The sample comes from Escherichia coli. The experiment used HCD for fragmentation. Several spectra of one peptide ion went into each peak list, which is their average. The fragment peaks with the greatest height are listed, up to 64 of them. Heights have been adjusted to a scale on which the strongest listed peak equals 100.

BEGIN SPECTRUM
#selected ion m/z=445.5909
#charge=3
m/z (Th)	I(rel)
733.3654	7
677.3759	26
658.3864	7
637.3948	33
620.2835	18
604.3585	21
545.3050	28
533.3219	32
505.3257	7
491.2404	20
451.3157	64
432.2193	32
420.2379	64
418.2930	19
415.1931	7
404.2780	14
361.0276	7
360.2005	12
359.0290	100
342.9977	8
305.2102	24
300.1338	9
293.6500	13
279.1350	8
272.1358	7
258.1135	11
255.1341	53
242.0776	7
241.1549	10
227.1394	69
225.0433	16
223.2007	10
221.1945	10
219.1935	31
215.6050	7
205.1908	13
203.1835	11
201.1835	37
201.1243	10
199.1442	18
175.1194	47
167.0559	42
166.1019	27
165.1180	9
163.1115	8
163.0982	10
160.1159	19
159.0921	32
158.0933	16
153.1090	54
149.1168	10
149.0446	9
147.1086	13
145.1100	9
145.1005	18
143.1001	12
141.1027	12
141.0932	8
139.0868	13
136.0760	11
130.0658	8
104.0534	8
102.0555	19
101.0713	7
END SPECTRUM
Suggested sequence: [iTRAQ8plex]-LGSDLIQER
Certainty: high
Runners-up: nothing close
PTMs: an iTRAQ 8-plex tag on the N-terminus; Chemical formula: C50[13C]7H99N16[15N]O19; Calculated mass: 1333.7508 Da; Bond coverage: 5 of 8; Protein match: Chaperone protein ClpB (clpB, P63284)
Ion assignments:
ion	m/z
y1 +R	175.1194
y3 +QE	432.2193
y4 +I	545.3050
y5 +L	658.3864
b1 +[iTRAQ8plex]-L	418.2930
b4 +GSD	677.3759
y1-NH3	158.0933
y3-NH3	415.1931
imm Q	101.0713
imm E	102.0555
tag ion	305.2102